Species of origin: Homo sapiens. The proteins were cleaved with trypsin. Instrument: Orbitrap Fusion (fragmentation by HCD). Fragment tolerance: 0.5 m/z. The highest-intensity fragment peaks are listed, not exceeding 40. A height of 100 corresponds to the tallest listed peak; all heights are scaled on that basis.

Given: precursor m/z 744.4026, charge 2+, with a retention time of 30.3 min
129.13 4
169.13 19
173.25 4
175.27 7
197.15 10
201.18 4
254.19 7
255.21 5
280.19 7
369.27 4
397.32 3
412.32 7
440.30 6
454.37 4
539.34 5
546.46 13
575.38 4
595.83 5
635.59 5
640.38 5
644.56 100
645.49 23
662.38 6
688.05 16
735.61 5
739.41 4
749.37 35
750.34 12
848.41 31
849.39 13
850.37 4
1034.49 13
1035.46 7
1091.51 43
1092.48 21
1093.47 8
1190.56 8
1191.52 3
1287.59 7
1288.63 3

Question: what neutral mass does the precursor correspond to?
The value is 1486.791 Da, the product of (m/z − 1.00728) and 2.

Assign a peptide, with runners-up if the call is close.
LSPVGWVSSSQGKR
Estimated probability: 99%
Lower-ranked matches: n/a

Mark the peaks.
175.27	y1
201.18	b2
280.19	b3-H2O
369.27	a4
397.32	b4
454.37	b5
546.46	y10^2
575.38	y5
595.83	y11^2
640.38	b6
644.56	y12^2
662.38	y6
688.05	y13^2
739.41	b7
749.37	y7
750.34	y7 M+1
848.41	y8
849.39	y8 M+1
1034.49	y9
1035.46	y9 M+1
1091.51	y10
1092.48	y10 M+1
1190.56	y11
1191.52	y11 M+1
1287.59	y12
1288.63	y12 M+1

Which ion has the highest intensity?
It is y12^2 at m/z 644.56: the last 12 residues (PVGWVSSSQGKR), charge 2+.

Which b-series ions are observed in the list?
b2, b4, b5, b6 and b7.

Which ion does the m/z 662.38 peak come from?
Ion y6 is the peak at m/z 662.38: the last 6 residues (SSQGKR), charge 1+.